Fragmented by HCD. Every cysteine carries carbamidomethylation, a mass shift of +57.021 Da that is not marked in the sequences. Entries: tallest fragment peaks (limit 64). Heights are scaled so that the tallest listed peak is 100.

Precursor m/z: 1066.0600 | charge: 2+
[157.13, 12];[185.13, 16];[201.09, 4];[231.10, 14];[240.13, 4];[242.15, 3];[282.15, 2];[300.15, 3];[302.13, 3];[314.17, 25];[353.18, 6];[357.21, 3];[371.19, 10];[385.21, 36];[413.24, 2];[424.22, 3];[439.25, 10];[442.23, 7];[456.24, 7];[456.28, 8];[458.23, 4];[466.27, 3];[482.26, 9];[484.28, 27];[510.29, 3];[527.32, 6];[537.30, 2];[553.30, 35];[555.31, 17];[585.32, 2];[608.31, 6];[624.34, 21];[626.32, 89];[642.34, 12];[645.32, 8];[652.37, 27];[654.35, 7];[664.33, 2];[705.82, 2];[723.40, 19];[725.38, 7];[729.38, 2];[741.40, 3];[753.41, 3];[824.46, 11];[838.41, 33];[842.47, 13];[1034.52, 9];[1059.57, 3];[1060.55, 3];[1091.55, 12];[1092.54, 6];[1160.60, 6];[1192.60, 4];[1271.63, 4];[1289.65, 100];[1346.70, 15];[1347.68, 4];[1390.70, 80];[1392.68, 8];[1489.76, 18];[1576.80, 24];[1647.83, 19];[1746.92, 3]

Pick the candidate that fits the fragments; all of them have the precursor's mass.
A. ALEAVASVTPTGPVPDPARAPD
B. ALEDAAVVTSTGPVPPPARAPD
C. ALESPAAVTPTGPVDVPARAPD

Answer A: ALEAVASVTPTGPVPDPARAPD.

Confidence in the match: 0.99
Identified fragments: a2 (157.13), b2 (185.13), int. EA (201.09), y2 (231.10), int. AVA (242.15), int. EAV-H2O (282.15), int. EAV (300.15), y3 (302.13), b3 (314.17), int. PTGP (353.18), a4 (357.21), int. EAVA (371.19), b4 (385.21), int. LEAV (413.24), a5 (456.28), y4 (458.23), b5-H2O (466.27), b5 (484.28), a6 (527.32), b6-H2O (537.30), b6 (555.31), y6-H2O (608.31), b7-H2O (624.34), y6 (626.32), b7 (642.34), y13^2 (645.32), b8-H2O (723.40), b8 (741.40), b9-H2O (824.46), y8 (838.41), b9 (842.47), y10 (1034.52), y11 (1091.55), y12 (1192.60), y13-H2O (1271.63), y13 (1289.65), y14 (1390.70), y15 (1489.76), y16 (1576.80), y17 (1647.83), y18 (1746.92)